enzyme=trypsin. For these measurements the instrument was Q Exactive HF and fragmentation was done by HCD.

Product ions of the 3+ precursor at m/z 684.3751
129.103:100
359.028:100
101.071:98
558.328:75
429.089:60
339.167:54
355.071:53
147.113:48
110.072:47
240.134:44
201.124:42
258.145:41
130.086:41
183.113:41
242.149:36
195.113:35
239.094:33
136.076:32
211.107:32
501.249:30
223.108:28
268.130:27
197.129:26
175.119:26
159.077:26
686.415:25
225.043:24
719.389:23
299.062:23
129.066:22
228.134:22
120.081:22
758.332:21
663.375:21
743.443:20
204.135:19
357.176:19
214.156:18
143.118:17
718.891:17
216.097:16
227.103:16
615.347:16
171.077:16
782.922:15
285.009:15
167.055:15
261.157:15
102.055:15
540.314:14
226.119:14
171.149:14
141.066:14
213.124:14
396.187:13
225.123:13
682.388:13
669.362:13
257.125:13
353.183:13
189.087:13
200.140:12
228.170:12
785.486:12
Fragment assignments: 147.113 = y1, 558.328 = y6, 686.415 = y7, 785.486 = y8, 663.375 = y13++, 357.176 = b3, 129.103 = y1-H2O, 130.086 = y1-NH3, 228.170 = y2-H2O, 540.314 = y6-H2O, 718.891 = y14-NH3++, 782.922 = y15-NH3++, 211.107 = b2-H2O, 339.167 = b3-H2O, 102.055 = a1, 201.124 = a2, 216.097 = internal GAS, 226.119 = internal PGA, 240.134 = internal ASV-H2O, 258.145 = internal ASV, 101.071 = imm. Q, 719.389 = y14-NH3++ M+1
Plausible peptides: {"EVQLQQSGPE(cam)LVKPGASVK": "very low"}
Precursor neutral mass: 2050.103 Da